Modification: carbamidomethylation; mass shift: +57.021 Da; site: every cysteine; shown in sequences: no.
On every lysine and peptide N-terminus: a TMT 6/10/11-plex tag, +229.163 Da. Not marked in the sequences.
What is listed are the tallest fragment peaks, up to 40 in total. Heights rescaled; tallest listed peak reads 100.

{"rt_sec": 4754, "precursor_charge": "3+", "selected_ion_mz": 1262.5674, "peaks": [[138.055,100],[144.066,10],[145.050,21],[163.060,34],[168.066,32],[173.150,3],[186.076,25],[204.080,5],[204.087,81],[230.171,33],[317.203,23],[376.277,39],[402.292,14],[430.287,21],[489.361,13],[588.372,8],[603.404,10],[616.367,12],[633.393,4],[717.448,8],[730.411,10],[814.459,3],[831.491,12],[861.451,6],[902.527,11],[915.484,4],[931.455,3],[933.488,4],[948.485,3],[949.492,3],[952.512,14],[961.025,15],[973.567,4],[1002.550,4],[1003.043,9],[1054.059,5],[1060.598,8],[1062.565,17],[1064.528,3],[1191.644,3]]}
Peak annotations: y1 +K (376.277), y2 +I (489.361), y3 +N (603.404), y4 +N (717.448), y5 +N (831.491), y6 +A (902.527), y7 +A (973.567), y8 +S (1060.598), y9 +M (1191.644), b1 +S (317.203), b2 +L (430.287), b3 +W (616.367), b4 +N (730.411), b5 +M (861.451), b6 +S (948.485), y5-NH3 (814.459), b6-NH3 (931.455), a2 (402.292), a3 (588.372), HexNAc fragment oxonium (138.055), HexNAc fragment oxonium (144.066), HexNAc-2H2O oxonium (168.066), HexNAc-H2O oxonium (186.076), HexNAc oxonium (204.087), Y0 2+ (961.025), Y1 2+ (1062.565), cleaved tag (230.171), b6 M+1 (949.492)
Peptide: SLWN[Glycan:HexNAc2Hex9]MSAANNNIK (very likely, 90%)
Chemical formula: C148[13C]8H255N23[15N]2O79S; Monoisotopic mass: 3784.6635 Da; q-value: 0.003; Species: Mus musculus; Precursor neutral mass: 3784.680 Da

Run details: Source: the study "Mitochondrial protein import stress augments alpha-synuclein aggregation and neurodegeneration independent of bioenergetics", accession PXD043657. Biological source: Mus musculus. Triton X-100 insoluble spinal cord fraction, EasyPep trypsin/Lys-C digestion, TMT labelling, pooled, high-pH reversed-phase fractionation into 8 fractions, 135 min nanoLC gradient, Orbitrap Fusion Lumos, MS2 at 50k resolution. Conditions of this sample: material: spinal cord, Triton X-100 insoluble fraction; extract: 0.5% Triton X-100 insoluble fraction. Enzymatic digestion was performed using trypsin. Recorded on Orbitrap Fusion Lumos.